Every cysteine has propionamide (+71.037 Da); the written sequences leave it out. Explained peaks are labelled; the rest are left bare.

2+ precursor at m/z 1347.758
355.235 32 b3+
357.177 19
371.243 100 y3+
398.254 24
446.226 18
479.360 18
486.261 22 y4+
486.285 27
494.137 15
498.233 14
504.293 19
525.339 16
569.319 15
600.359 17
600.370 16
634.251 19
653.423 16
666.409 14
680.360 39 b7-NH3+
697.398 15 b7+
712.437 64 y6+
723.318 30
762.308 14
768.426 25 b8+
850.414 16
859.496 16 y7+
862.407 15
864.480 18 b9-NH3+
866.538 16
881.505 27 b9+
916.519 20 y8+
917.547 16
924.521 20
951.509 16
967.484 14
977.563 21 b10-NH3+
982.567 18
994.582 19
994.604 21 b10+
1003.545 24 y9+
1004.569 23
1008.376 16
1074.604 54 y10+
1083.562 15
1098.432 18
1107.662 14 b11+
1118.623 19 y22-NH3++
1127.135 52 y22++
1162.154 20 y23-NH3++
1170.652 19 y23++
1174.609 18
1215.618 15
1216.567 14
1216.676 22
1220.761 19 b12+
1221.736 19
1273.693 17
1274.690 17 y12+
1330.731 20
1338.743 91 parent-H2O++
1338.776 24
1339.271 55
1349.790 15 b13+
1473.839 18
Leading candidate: QLLSPGTALILLEAQ[Deamidated]AASGFLLDPVR
Confidence in the match: moderate, 75%
Competing matches: QLLSPGTALILLEAQAASGFLLDPVR at M+1 - very weak, 10%
Either deamidation, or the instrument picked a heavier isotope.
Organism: Homo sapiens

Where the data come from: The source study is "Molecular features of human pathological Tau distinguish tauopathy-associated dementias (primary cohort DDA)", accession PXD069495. The sample material stems from Homo sapiens. Conditions of this sample: material: cerebral cortex; clinical group: chronic traumatic encephalopathy; extract: sarkosyl-insoluble fraction. Digestion of the proteins employed trypsin. Acquisition instrument: timsTOF Pro.